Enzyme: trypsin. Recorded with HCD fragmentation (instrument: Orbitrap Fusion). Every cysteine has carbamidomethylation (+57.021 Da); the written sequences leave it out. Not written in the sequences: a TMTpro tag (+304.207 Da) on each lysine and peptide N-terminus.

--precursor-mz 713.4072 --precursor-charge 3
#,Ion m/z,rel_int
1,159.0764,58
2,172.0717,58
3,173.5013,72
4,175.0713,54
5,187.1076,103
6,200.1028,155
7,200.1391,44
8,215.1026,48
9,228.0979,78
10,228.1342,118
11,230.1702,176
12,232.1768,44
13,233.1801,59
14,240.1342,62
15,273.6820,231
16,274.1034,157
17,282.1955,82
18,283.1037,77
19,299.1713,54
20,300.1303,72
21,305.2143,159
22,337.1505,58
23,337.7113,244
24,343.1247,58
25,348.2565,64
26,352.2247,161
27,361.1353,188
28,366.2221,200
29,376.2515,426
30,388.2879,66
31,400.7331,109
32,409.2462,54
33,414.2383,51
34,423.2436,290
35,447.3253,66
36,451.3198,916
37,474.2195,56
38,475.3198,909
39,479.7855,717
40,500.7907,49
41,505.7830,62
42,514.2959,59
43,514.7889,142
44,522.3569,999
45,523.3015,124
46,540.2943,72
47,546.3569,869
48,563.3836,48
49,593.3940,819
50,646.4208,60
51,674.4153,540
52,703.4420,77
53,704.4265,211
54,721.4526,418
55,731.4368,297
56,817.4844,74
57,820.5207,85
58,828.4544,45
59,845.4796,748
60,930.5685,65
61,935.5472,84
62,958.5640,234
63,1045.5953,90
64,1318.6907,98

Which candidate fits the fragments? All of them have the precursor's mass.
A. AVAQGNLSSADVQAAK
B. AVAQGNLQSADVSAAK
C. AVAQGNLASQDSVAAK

A = AVAQGNLSSADVQAAK. Matched b and y ions: 15 for A, 10 for B and 10 for C.

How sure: almost certain
Peak labels: 159.0764 (int. SA) | 172.0717 (int. GN) | 175.0713 (int. SS) | 187.1076 (int. DV-CO) | 200.1028 (int. AQ) | 200.1391 (int. NL-CO) | 215.1026 (int. DV) | 228.1342 (int. NL) | 274.1034 (int. SAD) | 299.1713 (int. VAQ) | 300.1303 (int. QGN) | 305.2143 (intact tag) | 348.2565 (a1) | 361.1353 (int. SSAD) | 376.2515 (b1) | 447.3253 (a2) | 451.3198 (y1) | 475.3198 (b2) | 522.3569 (y2) | 546.3569 (b3) | 593.3940 (y3) | 646.4208 (a4) | 674.4153 (b4) | 703.4420 (y4-H2O) | 704.4265 (y4-NH3) | 721.4526 (y4) | 731.4368 (b5) | 817.4844 (a6) | 820.5207 (y5) | 828.4544 (b6-NH3) | 845.4796 (b6) | 930.5685 (a7) | 935.5472 (y6) | 958.5640 (b7) | 1045.5953 (b8) | 1318.6907 (b11)